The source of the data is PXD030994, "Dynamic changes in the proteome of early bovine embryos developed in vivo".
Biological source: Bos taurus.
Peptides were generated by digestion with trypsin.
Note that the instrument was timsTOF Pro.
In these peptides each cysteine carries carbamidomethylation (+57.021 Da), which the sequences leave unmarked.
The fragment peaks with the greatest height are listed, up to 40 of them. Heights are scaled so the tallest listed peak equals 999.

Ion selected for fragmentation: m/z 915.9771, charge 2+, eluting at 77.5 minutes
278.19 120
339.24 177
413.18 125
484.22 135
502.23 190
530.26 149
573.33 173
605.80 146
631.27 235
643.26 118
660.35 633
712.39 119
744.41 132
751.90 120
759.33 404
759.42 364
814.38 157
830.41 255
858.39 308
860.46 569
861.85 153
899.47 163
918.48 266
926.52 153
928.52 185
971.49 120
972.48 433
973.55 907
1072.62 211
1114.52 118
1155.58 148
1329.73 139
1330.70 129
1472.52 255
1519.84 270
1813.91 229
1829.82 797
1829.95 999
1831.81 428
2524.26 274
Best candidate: MQLEEQVLTVSSEIPK
P(correct): 99%
Mods: none; Precursor error: -2.6 ppm; Matched intensity: 44%; Organism: Bos taurus; Measured neutral mass: 1829.940 Da; Stretches of unproven order: M1-E4, S12-K16
Annotation: 573.33: y5, 660.35: y6, 759.42: y7, 860.46: y8, 973.55: y9, 1072.62: y10, 1329.73: y12, 502.23: b4, 631.27: b5, 759.33: b6, 858.39: b7, 971.49: b8, 339.24: y3-H2O, 484.22: b4-H2O, 830.41: a7